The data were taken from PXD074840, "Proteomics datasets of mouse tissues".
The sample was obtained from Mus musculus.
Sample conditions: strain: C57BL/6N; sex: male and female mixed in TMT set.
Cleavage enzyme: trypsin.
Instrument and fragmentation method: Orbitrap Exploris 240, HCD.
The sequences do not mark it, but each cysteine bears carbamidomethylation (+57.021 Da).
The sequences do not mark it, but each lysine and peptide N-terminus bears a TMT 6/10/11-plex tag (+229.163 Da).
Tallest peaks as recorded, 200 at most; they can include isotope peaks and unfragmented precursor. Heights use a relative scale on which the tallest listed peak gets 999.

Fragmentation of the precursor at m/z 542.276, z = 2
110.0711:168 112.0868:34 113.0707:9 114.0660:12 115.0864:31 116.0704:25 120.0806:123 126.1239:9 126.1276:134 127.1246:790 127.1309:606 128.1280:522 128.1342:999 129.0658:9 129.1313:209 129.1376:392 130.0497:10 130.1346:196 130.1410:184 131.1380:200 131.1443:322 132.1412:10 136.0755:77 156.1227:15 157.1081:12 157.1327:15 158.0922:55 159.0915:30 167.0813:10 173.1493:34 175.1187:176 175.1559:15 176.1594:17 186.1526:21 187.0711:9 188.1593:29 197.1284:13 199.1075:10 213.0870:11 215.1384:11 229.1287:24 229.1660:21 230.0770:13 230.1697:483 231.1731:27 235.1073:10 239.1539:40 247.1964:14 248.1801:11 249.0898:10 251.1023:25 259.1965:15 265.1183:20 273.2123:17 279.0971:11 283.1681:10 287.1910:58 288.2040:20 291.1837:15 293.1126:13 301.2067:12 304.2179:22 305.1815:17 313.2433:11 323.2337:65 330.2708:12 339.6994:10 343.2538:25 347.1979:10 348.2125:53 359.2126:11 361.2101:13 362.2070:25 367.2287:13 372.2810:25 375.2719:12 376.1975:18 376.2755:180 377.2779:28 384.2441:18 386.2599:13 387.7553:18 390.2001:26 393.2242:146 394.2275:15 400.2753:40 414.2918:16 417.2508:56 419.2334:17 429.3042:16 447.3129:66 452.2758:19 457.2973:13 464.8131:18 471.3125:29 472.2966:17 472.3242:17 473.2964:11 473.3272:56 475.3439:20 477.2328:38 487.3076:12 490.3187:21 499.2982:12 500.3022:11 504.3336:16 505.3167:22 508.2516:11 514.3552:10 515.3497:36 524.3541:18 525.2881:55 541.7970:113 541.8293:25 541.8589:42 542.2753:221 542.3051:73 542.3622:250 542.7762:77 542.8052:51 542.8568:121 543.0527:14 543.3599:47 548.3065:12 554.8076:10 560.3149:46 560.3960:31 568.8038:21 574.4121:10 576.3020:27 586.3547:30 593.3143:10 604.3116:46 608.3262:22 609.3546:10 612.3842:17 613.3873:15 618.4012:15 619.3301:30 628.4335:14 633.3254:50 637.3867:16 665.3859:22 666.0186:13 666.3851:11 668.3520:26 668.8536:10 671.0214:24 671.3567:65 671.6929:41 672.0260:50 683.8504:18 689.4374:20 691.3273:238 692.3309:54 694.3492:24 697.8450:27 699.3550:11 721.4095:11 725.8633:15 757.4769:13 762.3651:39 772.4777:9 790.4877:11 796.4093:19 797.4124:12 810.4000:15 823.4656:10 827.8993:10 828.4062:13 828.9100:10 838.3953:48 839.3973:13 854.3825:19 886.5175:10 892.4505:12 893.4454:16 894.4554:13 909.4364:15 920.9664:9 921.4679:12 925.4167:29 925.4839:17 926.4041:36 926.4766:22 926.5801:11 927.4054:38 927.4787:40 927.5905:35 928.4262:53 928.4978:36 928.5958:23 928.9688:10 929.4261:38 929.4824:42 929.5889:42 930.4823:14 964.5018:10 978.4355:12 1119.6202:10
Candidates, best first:
1. CSVDFAR: 0.99
Modifications: only the fixed ones
Molecular formula: C43[13C]4H75N12[15N]O14S
Matched intensity: 60%
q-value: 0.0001
Protein match: Leukotriene A-4 hydrolase (Lta4h, P24527)
Protein's organism: Mus musculus
Order taken from the database: none
Explained peaks: 175.12: y1+ | 393.22: y3+ | 508.25: y4+ | 694.35: y6+ | 390.20: b1+ | 477.23: b2+ | 576.30: b3+ | 691.33: b4+ | 838.40: b5+ | 909.44: b6+ | 157.11: y1-H2O+ | 158.09: y1-NH3+ | 229.13: y2-NH3+ | 376.20: y3-NH3+ | 362.21: a1+ | 548.31: a3+ | 810.40: a5+ | 542.28: p++ | 112.09: imm. R-NH3 | 120.08: imm. F | 230.17: intact tag | 126.12: reporter ion | 126.13: reporter ion | 127.12: reporter ion | 127.13: reporter ion | 128.13: reporter ion | 128.13: reporter ion | 129.13: reporter ion | 129.14: reporter ion | 130.13: reporter ion | 130.14: reporter ion | 131.14: reporter ion | 131.14: reporter ion | 132.14: reporter ion 13C | 231.17: intact tag 13C | 394.23: y3+ 13C | 542.78: p++ 13C | 692.33: b4+ 13C | 839.40: b5+ 13C